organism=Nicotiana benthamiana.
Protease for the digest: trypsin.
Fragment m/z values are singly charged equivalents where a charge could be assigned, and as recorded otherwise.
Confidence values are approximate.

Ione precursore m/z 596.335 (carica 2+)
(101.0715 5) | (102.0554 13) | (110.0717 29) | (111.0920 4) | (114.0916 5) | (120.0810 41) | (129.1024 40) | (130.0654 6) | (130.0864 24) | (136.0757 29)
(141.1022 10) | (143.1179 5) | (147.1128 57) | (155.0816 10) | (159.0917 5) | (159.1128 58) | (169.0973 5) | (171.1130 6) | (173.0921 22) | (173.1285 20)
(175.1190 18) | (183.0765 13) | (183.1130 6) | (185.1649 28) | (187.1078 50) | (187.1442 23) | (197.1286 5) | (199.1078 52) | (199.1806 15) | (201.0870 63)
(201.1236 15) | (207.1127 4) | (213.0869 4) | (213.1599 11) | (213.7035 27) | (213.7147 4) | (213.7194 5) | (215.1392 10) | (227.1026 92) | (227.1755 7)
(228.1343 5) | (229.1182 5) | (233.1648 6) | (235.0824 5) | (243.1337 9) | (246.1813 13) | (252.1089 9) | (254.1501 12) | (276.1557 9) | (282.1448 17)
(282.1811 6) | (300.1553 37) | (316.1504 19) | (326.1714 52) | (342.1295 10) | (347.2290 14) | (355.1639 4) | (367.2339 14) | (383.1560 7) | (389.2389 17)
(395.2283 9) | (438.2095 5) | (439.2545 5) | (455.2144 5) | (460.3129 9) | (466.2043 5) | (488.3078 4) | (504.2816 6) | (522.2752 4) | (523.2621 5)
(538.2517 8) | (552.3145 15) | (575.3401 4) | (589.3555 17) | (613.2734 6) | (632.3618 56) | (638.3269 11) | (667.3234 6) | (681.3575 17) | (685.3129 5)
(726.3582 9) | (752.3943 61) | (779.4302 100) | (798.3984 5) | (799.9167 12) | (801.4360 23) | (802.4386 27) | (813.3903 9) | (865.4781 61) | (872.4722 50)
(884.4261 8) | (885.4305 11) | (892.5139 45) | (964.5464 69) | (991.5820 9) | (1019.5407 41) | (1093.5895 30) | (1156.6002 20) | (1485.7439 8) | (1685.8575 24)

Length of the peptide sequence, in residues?
A total of 11 residues.

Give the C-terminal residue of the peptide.
K (lysine).

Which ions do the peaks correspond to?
[(147.1128, "y1+"), (276.1557, "y2+"), (389.2389, "y3+"), (488.3078, "y4+"), (575.3401, "y5+"), (632.3618, "y6+"), (779.4302, "y7+"), (892.5139, "y8+"), (991.5820, "y9+"), (201.0870, "b2+"), (300.1553, "b3+"), (129.1024, "y1-H2O+"), (130.0864, "y1-NH3+"), (183.0765, "b2-H2O+"), (282.1448, "b3-H2O+"), (395.2283, "b4-H2O+"), (102.0554, "a1+"), (173.0921, "a2+"), (120.0810, "immonium F")]

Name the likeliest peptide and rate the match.
* EAVIFGSVIEK - 0.99

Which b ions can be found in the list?
b2 and b3.

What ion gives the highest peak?
It is y7+ at m/z 779.4302: the last 7 residues (FGSVIEK), charge 1+.

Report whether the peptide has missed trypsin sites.
None.

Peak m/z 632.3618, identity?
The ion y6+ gives the peak at m/z 632.3618; it corresponds to the last 6 residues (GSVIEK), charge 1+.